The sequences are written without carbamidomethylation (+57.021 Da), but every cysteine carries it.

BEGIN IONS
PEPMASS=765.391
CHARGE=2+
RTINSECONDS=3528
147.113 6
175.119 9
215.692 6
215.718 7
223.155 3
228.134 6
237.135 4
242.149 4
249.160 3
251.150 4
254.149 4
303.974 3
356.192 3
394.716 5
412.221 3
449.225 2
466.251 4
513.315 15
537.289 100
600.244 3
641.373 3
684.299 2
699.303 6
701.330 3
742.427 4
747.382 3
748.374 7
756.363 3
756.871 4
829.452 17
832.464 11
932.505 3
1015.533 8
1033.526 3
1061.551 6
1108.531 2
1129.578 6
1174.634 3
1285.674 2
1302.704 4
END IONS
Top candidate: ASLENWSTQPGAIR (high)
Monoisotopic mass: 1528.7634 Da | Backbone bonds with an ion: 7 of 13 | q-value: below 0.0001 | Source protein: Aldehyde dehydrogenase family 16 member A1 (ALDH16A1, A6QR56) | Order taken from the database: A1-E4, P10-I13
Annotated peaks: 175.12 = y1, 242.15 = int. GAI, 254.15 = b3-H2O, 513.32 = y5, 641.37 = y6, 684.30 = b6-NH3, 701.33 = b6, 742.43 = y7, 756.87 = parent-NH3^2+, 829.45 = y8, 1015.53 = y9, 1129.58 = y10
Likely also present: VQQLEEQVQSLTK/2 at m/z 765.41, with 147.11 = y1, 228.13 = b2, 356.19 = b3, 932.51 = y8, 1061.55 = y9, 1174.63 = y10

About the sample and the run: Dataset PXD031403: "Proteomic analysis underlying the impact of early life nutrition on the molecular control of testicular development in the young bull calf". The material is from Bos taurus. Experimental condition: material: testes parenchyma. The sample was digested using trypsin. Fragmentation: HCD; instrument: Q Exactive.